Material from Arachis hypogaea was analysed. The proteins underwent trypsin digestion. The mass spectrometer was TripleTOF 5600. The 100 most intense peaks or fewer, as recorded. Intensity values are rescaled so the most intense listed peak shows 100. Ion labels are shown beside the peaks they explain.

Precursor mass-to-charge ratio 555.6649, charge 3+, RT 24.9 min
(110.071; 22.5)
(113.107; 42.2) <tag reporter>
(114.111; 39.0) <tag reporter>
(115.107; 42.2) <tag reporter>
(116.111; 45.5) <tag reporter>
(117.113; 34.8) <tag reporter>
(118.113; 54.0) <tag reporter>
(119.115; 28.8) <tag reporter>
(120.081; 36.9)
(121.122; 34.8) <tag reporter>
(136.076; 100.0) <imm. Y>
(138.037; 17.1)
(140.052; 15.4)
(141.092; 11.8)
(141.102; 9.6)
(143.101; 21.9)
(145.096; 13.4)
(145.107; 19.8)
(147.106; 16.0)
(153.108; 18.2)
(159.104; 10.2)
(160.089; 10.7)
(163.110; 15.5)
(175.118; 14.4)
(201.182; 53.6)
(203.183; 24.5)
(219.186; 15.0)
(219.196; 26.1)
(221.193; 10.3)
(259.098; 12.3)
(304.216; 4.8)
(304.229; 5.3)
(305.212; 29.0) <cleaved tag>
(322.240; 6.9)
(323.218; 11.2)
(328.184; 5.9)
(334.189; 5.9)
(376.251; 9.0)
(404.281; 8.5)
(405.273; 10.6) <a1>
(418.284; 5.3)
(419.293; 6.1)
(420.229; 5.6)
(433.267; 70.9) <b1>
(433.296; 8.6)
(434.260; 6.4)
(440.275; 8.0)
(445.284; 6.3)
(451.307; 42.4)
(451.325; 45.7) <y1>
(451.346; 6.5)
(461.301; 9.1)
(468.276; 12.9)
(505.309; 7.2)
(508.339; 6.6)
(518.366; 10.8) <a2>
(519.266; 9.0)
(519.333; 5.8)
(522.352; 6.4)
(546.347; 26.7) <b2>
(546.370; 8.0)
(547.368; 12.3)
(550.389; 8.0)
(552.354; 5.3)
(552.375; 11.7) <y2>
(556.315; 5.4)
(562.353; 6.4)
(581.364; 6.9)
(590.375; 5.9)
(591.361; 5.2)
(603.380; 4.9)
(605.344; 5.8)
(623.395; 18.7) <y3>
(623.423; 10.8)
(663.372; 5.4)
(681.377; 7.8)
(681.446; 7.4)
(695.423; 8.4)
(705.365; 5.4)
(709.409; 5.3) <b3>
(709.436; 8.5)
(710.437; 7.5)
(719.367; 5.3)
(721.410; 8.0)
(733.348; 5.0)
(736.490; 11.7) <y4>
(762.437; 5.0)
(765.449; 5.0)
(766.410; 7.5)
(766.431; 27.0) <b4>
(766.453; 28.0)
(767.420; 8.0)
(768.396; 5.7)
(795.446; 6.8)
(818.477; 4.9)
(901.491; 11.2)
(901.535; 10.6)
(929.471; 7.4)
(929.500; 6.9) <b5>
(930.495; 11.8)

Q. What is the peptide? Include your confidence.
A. [iTRAQ8plex]-QLYGYLATK[iTRAQ8plex] 0.99

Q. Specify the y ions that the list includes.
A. y1, y2, y3 and y4.

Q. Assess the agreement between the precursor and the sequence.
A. Referenced to the computed m/z of 555.6659, the error is -1.8 ppm.

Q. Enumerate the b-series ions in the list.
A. b1, b2, b3, b4 and b5.

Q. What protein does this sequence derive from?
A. XS domain-containing protein (Ahy_A02g009291, A0A445EGM7), residues 427 to 435; the same sequence is also encoded elsewhere (other genes: 1).